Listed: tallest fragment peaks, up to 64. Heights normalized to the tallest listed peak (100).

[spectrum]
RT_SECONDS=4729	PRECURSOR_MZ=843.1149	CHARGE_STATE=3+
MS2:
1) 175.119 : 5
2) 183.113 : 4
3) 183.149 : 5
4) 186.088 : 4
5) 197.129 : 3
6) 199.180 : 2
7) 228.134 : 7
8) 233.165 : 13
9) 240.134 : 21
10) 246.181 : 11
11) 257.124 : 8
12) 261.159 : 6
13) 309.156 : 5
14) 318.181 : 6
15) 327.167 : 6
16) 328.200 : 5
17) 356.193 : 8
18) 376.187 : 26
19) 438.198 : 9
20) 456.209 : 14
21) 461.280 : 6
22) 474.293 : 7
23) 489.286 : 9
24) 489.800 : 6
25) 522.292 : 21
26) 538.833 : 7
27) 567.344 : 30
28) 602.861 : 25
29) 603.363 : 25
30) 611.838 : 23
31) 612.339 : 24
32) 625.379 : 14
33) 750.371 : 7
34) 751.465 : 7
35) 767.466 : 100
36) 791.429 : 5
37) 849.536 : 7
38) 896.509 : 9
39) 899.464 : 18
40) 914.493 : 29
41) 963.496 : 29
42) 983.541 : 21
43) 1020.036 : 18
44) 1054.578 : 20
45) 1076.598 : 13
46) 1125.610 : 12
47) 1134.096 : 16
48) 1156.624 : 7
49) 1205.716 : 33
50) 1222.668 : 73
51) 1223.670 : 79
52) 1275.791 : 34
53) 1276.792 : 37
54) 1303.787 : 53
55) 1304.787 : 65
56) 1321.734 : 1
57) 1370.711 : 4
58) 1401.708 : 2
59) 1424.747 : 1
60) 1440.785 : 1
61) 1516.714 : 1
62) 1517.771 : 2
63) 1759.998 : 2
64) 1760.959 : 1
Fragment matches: y1 +R = 175.119 | y6 = 751.465 | y13(2+) = 791.429 | y15(2+) +SE = 899.464 | y16(2+) +Q = 963.496 | y17(2+) +I = 1020.036 | y19(2+) +DL = 1134.096 | b2 +LF = 261.159 | b3 +D = 376.187 | a2 = 233.165
ID: LFDLIQSELYARPDDIHVNIR - 0.90
PTMs: none; Elemental formula: C114H179N31O34; Calculated mass: 2526.3231 Da; Mass error: -0.1 ppm; Cleavages seen: 8 of 20; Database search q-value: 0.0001; Protein match: E3 SUMO-protein ligase RanBP2 (Ranbp2, Q9ERU9); Precursor neutral mass: 2526.323 Da; Order taken from the database: L1-F2, S7-E8, L9-D15, I16-I20
Likely interfering peptide: GVAGALRPLLQGAVPAASEPPVLDVK (3+), giving b3 = 228.134 | y2 = 246.181 | b5 = 356.193 | y4 = 474.293 | b7 = 625.379 | y7 = 767.466 | y8 = 896.509 | y9 = 983.541 | y10 = 1054.578 | y11 = 1125.610 | y12 = 1222.668 | b14 = 1303.787 | y13 = 1321.734

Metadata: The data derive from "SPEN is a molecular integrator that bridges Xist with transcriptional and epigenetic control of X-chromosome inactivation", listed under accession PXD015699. organism=Mus musculus. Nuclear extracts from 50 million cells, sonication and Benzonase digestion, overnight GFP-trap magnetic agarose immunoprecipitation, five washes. Recorded for this sample: material: nuclear extract; extract: GFP-trap immunoprecipitate. The protease used was trypsin. Acquisition: HCD on Q Exactive HF-X.